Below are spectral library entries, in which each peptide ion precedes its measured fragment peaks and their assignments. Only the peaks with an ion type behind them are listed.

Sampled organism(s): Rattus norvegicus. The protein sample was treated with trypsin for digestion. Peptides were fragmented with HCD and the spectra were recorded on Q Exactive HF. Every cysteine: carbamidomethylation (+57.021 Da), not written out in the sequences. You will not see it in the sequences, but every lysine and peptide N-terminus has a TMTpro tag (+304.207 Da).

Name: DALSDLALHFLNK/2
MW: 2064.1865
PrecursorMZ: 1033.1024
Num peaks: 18
120.081 25 Imm-F
305.214 87 whole tag
322.187 11 internal-ALH
398.219 6 internal-LHF
420.241 55 b_1
451.320 100 y_1
491.279 36 b_2
565.364 27 y_2
576.367 8 a_3
604.362 28 b_3
678.447 26 y_3
806.421 59 b_5
825.516 21 y_4
891.509 6 a_6
919.506 28 b_6
962.572 16 y_5
990.541 48 b_7
1103.626 23 b_8
Posterior probability: 0.99

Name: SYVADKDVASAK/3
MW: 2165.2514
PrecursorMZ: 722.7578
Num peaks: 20
136.076 15 Imm-Y
305.214 100 whole tag
364.251 8 a_1
392.246 33 b_1
451.320 78 y_1
522.357 22 y_2
527.315 9 a_2
555.309 37 b_2
609.388 32 y_3
626.384 14 a_3
654.378 28 b_3
663.915 8 y_7^2+
680.426 23 y_4
694.390 23 b_7^2+
718.442 8 internal-VADK
725.416 14 b_4
756.945 9 y_9^2+
779.495 20 y_5
840.443 33 b_5
894.520 10 y_6
Posterior probability: 0.99

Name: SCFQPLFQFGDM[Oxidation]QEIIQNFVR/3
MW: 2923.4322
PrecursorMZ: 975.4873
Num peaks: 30
120.081 100 Imm-F
158.092 6 y_1-NH3
175.119 35 y_1
257.161 5 y_2-NH3
274.188 6 y_2
305.214 22 whole tag
320.124 5 internal-FGD
358.212 7 internal-PLF
371.193 4 internal-QEI
390.177 6 internal-QNF
392.246 15 b_1
421.256 6 y_3
486.271 4 internal-FQPL
524.281 9 a_2
535.300 12 y_4
552.277 51 b_2
646.329 6 y_5-NH3
663.358 20 y_5
671.350 16 a_3
699.346 33 b_3
776.442 23 y_6
799.410 19 a_4
827.404 86 b_4
889.526 15 y_7
1018.567 9 y_8
1037.541 10 b_6
1146.625 5 y_9
1229.659 5 y_10-CH4SO
1401.707 7 y_12-CH4SO
1548.776 4 y_13-CH4SO
Posterior probability: 0.99

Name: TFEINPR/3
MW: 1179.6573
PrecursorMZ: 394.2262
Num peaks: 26
120.081 100 Imm-F
157.108 2 y_1-H2O
158.092 10 y_1-NH3
175.119 46 y_1
184.108 2 internal-NP-CO
212.103 2 internal-NP
228.135 4 internal-IN
249.123 2 internal-FE-CO
254.161 2 y_2-H2O
255.145 33 y_2-NH3
272.171 36 y_2
277.118 2 internal-FE
305.214 18 whole tag
368.204 4 y_3-H2O
369.188 16 y_3-NH3
378.267 14 a_1
386.214 28 y_3
406.262 60 b_1
499.298 35 y_4
525.336 10 a_2
535.320 6 b_2-H2O
553.330 18 b_2
610.330 8 y_5-H2O
628.341 10 y_5
654.379 7 a_3
682.372 14 b_3
Posterior probability: 0.99

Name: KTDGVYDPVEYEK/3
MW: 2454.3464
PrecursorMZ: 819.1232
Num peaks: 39
136.076 15 Imm-Y
169.134 41 internal-PV-CO
197.129 20 internal-PV
213.087 5 internal-DP
229.118 4 internal-VE
265.118 7 internal-EY-CO
293.113 4 internal-EY
305.214 55 whole tag
312.155 5 internal-DPV
326.171 24 internal-PVE
369.262 8 b_1^2+
441.198 5 internal-DPVE
451.320 100 y_1
477.299 55 b_3^2+
489.233 5 internal-PVEY
505.810 35 b_4^2+
555.344 34 b_5^2+
562.352 12 y_2-H2O
580.363 50 y_2
618.276 4 internal-PVEYE
636.876 14 b_6^2+
685.383 6 b_7-H2O^2+
694.390 96 b_7^2+
737.517 13 b_1
742.917 8 b_8^2+
743.426 58 y_3
792.453 12 b_9^2+
854.457 13 y_4-H2O
856.969 5 b_10^2+
872.469 37 y_4
953.588 11 b_3
971.538 10 y_5
1010.613 8 b_4
1050.581 5 y_6-H2O
1068.590 52 y_6
1081.687 9 a_5
1109.681 8 b_5
1183.618 6 y_7
1387.772 17 b_7
Posterior probability: 0.99

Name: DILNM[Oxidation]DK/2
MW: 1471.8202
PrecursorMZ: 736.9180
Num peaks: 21
305.215 32 whole tag
392.247 3 a_1
420.242 100 b_1
451.321 49 y_1
505.332 12 a_2
533.326 41 b_2
548.337 2 y_2-H2O
566.345 13 y_2
618.415 7 a_3
646.411 28 b_3
649.385 13 y_3-CH4SO
704.919 18 precursor-CH4SO^2+
713.382 2 y_3
732.459 14 a_4
760.454 21 b_4
763.428 18 y_4-CH4SO
827.423 2 y_4
843.492 5 b_5-CH4SO
876.512 9 y_5-CH4SO
958.518 13 b_6-CH4SO
989.596 7 y_6-CH4SO
Posterior probability: 0.99